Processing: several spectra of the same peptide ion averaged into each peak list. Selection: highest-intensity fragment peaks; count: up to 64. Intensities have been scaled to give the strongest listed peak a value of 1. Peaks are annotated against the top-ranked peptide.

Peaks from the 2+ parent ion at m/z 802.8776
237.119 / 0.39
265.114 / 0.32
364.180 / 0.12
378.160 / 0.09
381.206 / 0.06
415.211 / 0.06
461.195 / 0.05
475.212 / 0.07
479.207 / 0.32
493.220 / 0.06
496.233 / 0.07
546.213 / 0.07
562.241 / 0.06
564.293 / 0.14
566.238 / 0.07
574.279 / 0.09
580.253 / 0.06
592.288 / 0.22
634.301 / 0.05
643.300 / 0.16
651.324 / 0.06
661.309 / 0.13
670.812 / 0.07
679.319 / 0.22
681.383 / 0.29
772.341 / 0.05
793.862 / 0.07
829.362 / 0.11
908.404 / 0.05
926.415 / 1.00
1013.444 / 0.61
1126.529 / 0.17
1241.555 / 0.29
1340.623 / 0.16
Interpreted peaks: 381.21 is y3, 496.23 is y4, 643.30 is y5, 772.34 is y6, 829.36 is y7, 926.42 is y8, 1013.44 is y9, 1126.53 is y10, 1241.56 is y11, 1340.62 is y12, 670.81 is y12 2+, 265.11 is b2, 364.18 is b3, 479.21 is b4, 592.29 is b5, 679.32 is b6, 908.40 is y8-H2O, 461.20 is b4-H2O, 574.28 is b5-H2O, 661.31 is b6-H2O, 237.12 is a2, 564.29 is a5, 651.32 is a6, 793.86 is prec-H2O 2+, 378.16 is internal-YVD, 415.21 is internal-VDLS, 546.21 is internal-PGEFD
Possible peptides:
- TYVDLSPGEFDSFK: high
Mods: none; Molecular formula: C74H105N15O25; Intensity explained: 89%; Bonds covered: 10 of 13

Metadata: The sample was obtained from Zea mays. Precursor fragmentation: CID.